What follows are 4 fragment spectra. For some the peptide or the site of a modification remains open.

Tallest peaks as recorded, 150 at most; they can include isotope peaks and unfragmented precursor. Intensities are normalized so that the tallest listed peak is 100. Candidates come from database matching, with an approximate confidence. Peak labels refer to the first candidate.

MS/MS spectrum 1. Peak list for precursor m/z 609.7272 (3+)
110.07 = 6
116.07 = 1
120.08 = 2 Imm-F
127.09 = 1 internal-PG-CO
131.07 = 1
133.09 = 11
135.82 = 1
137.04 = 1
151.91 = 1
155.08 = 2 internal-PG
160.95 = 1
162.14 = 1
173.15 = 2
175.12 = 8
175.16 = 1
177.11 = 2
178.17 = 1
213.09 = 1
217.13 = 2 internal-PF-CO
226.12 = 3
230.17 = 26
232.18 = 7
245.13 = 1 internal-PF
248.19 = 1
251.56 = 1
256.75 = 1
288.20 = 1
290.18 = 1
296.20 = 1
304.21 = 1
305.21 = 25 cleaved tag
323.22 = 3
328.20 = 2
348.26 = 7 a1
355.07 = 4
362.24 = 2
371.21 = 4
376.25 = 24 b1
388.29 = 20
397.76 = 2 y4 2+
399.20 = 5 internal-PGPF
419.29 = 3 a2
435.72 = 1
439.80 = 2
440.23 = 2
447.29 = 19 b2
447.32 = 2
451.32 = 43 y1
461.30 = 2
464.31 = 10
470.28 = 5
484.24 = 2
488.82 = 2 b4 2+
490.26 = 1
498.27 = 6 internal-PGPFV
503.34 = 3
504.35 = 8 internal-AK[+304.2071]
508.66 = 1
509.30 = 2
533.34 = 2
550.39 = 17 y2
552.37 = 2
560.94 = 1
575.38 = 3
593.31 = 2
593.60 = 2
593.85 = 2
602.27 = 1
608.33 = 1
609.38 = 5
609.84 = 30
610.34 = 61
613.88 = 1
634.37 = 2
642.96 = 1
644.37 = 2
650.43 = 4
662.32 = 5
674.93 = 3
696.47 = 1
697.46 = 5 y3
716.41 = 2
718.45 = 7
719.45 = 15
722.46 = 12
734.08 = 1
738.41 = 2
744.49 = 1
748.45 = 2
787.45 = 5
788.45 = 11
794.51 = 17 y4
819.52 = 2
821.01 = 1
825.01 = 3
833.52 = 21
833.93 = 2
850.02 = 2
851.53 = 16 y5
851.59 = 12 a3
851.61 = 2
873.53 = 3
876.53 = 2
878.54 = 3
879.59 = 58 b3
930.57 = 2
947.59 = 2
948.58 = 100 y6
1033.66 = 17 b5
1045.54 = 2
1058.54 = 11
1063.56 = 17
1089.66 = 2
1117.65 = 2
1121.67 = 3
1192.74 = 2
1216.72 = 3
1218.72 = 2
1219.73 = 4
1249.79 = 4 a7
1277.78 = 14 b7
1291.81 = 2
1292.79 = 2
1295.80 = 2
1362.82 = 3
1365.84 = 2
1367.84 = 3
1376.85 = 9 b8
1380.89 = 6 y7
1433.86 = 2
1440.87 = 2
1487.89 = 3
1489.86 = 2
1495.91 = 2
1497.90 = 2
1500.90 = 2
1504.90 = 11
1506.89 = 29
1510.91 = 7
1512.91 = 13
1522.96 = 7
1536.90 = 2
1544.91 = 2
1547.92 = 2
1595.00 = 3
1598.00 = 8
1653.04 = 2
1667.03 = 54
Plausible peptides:
- [+304.2071]-AAK[+304.2071]PGPFVK[+304.2071] 0.99
Modifications: a TMTpro tag on the N-terminus, a TMTpro tag on K3 and a TMTpro tag on K9 | Precursor error: -0.1 ppm | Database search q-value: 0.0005

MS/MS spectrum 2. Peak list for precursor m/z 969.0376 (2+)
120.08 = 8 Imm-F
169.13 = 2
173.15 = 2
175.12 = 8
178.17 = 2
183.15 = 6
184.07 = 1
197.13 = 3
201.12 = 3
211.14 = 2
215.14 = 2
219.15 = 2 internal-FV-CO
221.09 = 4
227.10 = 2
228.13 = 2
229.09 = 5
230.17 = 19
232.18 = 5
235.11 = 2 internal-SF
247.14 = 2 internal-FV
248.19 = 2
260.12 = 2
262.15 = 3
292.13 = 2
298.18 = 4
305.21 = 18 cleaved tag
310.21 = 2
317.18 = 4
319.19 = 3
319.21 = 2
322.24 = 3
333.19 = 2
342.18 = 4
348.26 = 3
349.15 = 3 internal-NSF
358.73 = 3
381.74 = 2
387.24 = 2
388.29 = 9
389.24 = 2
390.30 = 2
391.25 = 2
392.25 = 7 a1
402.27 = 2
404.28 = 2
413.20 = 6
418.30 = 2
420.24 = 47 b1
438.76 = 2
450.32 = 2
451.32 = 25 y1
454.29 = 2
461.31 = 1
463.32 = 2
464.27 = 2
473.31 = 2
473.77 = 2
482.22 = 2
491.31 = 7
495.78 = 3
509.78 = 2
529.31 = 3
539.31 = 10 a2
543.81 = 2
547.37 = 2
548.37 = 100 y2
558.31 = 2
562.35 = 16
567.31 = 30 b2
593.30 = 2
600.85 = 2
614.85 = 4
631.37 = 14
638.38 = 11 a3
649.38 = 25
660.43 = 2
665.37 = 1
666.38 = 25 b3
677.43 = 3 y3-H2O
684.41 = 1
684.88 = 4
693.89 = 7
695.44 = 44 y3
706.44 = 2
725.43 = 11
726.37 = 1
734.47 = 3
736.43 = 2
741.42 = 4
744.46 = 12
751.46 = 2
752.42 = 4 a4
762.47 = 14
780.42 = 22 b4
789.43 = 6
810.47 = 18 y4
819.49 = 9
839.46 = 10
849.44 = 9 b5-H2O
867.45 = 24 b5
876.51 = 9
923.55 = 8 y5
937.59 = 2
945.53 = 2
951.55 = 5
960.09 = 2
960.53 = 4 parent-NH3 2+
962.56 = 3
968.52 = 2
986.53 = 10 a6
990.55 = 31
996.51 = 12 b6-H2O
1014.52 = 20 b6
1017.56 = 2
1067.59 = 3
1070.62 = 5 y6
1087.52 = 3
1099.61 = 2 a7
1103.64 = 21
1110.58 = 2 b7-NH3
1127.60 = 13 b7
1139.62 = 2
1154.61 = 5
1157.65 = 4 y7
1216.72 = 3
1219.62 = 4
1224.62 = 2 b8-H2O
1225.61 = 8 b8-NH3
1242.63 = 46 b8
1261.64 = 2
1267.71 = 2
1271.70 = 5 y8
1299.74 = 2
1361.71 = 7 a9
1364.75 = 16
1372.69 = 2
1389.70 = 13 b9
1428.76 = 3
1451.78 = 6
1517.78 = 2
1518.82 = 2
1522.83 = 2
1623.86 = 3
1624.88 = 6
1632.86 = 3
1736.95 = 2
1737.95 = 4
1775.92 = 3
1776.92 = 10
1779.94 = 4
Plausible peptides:
- [+304.2071]-DFVNSFIDFPK[+304.2071] 0.99
Modifications: a TMTpro tag on the N-terminus and a TMTpro tag on K11 | Precursor error: +0.8 ppm | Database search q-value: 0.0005

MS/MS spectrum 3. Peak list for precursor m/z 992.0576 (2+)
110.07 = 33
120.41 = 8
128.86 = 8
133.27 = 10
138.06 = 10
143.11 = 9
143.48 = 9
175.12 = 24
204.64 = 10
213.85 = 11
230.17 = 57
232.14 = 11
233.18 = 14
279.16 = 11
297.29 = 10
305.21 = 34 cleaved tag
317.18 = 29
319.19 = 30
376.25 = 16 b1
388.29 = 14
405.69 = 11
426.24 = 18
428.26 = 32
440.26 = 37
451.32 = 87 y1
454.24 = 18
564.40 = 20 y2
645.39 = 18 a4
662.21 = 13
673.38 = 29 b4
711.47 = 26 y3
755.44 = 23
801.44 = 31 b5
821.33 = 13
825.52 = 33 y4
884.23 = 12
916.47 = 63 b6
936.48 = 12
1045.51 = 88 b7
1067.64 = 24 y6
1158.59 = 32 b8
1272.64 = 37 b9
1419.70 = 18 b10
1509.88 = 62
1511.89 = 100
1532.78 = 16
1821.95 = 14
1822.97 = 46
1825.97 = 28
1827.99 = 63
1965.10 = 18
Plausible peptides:
- [+304.2071]-AD[-18.0106]SLQDEINFLK[+304.2071] 0.60
- [+304.2071]-ADS[-18.0106]LQDEINFLK[+304.2071] 0.30

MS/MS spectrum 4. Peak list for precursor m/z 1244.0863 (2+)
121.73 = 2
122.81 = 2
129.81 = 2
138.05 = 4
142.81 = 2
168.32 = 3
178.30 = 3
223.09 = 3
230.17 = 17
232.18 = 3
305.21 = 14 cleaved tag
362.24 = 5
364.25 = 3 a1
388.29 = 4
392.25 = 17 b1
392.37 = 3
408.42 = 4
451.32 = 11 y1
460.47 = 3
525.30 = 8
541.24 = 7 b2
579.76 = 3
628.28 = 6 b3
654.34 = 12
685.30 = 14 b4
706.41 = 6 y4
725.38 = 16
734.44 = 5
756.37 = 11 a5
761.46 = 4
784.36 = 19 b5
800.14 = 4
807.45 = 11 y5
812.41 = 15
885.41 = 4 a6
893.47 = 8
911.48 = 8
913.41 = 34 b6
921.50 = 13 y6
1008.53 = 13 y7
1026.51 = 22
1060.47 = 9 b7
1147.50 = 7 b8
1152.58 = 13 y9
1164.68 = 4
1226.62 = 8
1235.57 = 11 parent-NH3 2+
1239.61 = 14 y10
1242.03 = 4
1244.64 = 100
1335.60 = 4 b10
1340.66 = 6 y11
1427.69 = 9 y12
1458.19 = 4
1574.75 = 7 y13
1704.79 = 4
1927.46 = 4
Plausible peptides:
- [+304.2071]-SC[+45.9877]SGVEFSTSGSSNTD[-18.0106]TGK[+304.2071] 0.35
- [+304.2071]-SC[+45.9877]SGVEFSTSGSSNTDT[-18.0106]GK[+304.2071] 0.05

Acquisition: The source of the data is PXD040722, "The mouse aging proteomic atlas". The sample material stems from Mus musculus. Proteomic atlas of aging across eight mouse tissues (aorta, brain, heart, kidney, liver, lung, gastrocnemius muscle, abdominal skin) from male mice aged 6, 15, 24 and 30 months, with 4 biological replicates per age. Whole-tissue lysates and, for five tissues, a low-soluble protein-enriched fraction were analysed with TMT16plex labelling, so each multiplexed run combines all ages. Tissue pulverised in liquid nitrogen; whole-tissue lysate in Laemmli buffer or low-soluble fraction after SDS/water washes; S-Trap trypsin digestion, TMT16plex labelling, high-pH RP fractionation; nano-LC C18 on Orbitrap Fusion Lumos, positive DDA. Cleavage enzyme: trypsin. Tandem mass spectra were obtained on Orbitrap Fusion Lumos.